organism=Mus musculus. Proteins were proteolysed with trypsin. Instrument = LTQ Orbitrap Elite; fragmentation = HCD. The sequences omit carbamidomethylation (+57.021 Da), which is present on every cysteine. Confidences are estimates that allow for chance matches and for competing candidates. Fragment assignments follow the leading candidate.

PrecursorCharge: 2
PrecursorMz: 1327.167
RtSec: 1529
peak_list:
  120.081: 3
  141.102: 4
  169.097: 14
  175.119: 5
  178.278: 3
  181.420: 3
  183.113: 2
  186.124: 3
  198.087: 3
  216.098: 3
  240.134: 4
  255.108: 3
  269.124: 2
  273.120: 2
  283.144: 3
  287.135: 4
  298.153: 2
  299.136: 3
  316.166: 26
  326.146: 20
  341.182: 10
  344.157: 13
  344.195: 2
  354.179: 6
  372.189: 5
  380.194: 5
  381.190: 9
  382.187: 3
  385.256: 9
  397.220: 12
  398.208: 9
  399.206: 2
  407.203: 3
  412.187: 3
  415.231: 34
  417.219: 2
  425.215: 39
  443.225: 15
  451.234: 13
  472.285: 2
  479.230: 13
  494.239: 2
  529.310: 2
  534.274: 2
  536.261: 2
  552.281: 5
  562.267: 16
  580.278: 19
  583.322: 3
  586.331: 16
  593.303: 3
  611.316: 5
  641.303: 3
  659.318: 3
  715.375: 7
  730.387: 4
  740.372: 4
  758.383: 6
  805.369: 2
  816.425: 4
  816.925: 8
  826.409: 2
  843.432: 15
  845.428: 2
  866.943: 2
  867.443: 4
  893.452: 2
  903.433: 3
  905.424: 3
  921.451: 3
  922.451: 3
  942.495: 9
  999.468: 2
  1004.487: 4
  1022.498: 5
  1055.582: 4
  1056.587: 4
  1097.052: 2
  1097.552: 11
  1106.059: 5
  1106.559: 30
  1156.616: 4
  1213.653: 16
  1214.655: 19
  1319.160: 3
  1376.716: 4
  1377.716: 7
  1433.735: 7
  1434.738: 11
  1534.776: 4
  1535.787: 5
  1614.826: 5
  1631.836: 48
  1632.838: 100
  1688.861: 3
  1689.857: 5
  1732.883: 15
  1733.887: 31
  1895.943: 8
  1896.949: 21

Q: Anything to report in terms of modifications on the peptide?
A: No, none to report.

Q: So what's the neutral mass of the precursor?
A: Take the m/z, subtract 1.00728, multiply what remains by 2, and you get 2652.319 Da.

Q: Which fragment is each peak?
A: 120.08 -> immonium F; 175.12 -> y1; 198.09 -> internal GGT-H2O; 216.10 -> internal GGT; 269.12 -> b4-H2O; 273.12 -> internal GGTG; 287.14 -> b4; 299.14 -> internal GGSP; 316.17 -> internal PAF; 326.15 -> b5-H2O; 344.16 -> b5; 385.26 -> y3; 412.19 -> internal FYT; 415.23 -> a6; 425.22 -> b6-H2O; 443.23 -> b6; 472.29 -> y4; 479.23 -> internal PAFY; 529.31 -> y5; 580.28 -> internal PAFYT; 583.32 -> a8; 586.33 -> y6; 593.30 -> b8-H2O; 611.32 -> b8; 715.38 -> y7; 730.39 -> a9; 740.37 -> b9-H2O; 758.38 -> b9; 816.43 -> y16++; 826.41 -> y8-NH3; 843.43 -> y8; 866.94 -> y17++; 867.44 -> y17++ 13C; 893.45 -> a10; 903.43 -> b10-H2O; 921.45 -> b10; 922.45 -> b10 13C; 942.50 -> y9; 1004.49 -> b11-H2O; 1022.50 -> b11; 1055.58 -> y10; 1056.59 -> y10 13C; 1097.05 -> y21-H2O++; 1097.55 -> y21-NH3++; 1106.06 -> y21++; 1213.65 -> y12; 1214.66 -> y12 13C; 1376.72 -> y13; 1433.74 -> y14; 1434.74 -> y14 13C; 1534.78 -> y15; 1535.79 -> y15 13C; 1614.83 -> y16-NH3; 1631.84 -> y16; 1732.88 -> y17; 1733.89 -> y17 13C; 1895.94 -> y18

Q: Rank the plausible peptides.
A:
1) AGGTGVPAFYTPTGYGTLVQEGGSPIR, probability 99%